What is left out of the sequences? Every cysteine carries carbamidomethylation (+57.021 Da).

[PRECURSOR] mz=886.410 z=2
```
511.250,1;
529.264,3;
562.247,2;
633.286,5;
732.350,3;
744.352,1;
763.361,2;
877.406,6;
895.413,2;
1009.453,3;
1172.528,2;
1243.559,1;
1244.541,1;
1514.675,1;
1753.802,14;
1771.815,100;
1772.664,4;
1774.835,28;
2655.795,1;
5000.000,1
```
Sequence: EKAAEAYNYVAGGEDGK, probability 0.99
Mods: none
Monoisotopic mass: 1770.8061 Da
Matched intensity: 72%
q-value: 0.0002
Stretches of unproven order: E1-K2, A3-E5, G12-K17
Interpreted peaks: 511.250: b5-H2O, 529.264: b5, 562.247: y6, 633.286: y7, 732.350: y8, 763.361: b7, 877.406: b8, 895.413: y9, 1009.453: y10, 1172.528: y11, 1243.559: y12, 1514.675: y15, 1771.815: precursor

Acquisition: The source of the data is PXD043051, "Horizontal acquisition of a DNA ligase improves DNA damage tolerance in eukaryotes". The biological source of the sample is Adineta vaga. The sample: material: whole animal soluble protein extract. Enzyme used for proteolysis: trypsin. What were the spectra measured on? timsTOF Pro.